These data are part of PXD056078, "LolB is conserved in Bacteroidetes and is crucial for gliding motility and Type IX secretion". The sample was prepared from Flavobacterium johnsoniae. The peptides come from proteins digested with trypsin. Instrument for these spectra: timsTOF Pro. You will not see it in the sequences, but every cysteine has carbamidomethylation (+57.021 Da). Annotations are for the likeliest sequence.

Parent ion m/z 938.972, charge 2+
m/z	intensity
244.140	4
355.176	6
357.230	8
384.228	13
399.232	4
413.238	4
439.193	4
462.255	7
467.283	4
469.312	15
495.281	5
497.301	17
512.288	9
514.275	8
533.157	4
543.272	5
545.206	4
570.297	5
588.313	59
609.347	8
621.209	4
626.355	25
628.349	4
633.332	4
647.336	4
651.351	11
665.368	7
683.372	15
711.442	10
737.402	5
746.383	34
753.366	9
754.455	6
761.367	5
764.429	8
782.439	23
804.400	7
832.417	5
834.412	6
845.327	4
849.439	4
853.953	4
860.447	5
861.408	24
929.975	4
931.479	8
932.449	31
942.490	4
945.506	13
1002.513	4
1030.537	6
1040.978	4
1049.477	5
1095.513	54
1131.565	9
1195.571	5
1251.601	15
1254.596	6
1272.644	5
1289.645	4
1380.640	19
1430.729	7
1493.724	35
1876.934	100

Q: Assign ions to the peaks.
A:
384.228: b5+
413.238: internal ILEG
469.312: a6+
497.301: b6+
570.297: y5-H2O+
588.313: y5+
626.355: b7+
665.368: b8-H2O+
683.372: b8+
746.383: y7+
764.429: b9-H2O+
782.439: b9+
861.408: y8+
929.975: p-H2O++
932.449: y9+
945.506: b10+
1095.513: y10+
1131.565: b12+
1251.601: y12+
1289.645: b14+
1380.640: y13+
1493.724: y14+
1876.934: p+

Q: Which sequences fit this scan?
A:
#1 GGGVILEGVYADGTPNTTR - 99%

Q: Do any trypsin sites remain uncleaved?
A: There are none.